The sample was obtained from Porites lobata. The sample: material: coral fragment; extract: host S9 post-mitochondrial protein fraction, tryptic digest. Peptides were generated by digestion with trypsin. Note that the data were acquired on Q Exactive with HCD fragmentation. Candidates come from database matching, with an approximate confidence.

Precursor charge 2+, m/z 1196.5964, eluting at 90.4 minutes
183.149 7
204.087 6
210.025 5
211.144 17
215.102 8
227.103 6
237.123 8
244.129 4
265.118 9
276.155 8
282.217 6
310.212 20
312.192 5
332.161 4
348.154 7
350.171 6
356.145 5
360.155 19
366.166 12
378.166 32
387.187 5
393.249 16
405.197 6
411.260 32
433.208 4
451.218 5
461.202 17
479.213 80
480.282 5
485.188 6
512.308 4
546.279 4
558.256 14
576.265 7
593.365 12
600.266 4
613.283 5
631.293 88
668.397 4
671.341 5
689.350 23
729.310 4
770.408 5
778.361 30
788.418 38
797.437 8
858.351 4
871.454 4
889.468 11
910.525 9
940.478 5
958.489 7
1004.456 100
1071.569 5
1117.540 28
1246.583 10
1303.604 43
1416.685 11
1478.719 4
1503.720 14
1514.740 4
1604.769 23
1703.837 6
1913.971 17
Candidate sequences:
- (+42.01)-ATYTPLVTSLGELPEFPEEEK - 0.99
Chemical formula: C109H166N22O38
Calculated mass: 2391.1733 Da
Share of listed intensity explained: 88%
Order not shown by the fragments: A1-T2, P14-E15, P17-E18, E20-K21
Identified fragments: y_8 1004.456; y_5 631.293; b_4 479.213; y_11 1303.604; b_7 788.418; int(TPLV) 411.260; b_3 378.166; y_6 778.361; y_9 1117.540; b_6 689.350; y_14 1604.769; int(PLV) 310.212; b_3-H2O 360.155; int(PL) 211.144; b_4-H2O 461.202; y_17 1913.971; y_13 1503.720; b_5-H2O 558.256; int(TYT) 366.166; b_8 889.468; y_12 1416.685; y_10 1246.583; int(TY) 265.118; b_2 215.102; int(TY-CO) 237.123; y_2 276.155; b_5 576.265; int(PL-CO) 183.149; int(TYT-H2O) 348.154; b_9-H2O 958.489; a_3 350.171; int(PEEE) 485.188; y_15 1703.837; y_3 405.197; int(PE) 227.103; b_10-H2O 1071.569; a_4 451.218; y_3-H2O 387.187; b_6-H2O 671.341; b_7-H2O 770.408; y_5-H2O 613.283; int(TPL) 312.192; int(PEE) 356.145; int(PEFPEE) 729.310; b_8-H2O 871.454; int(PEFPE) 600.266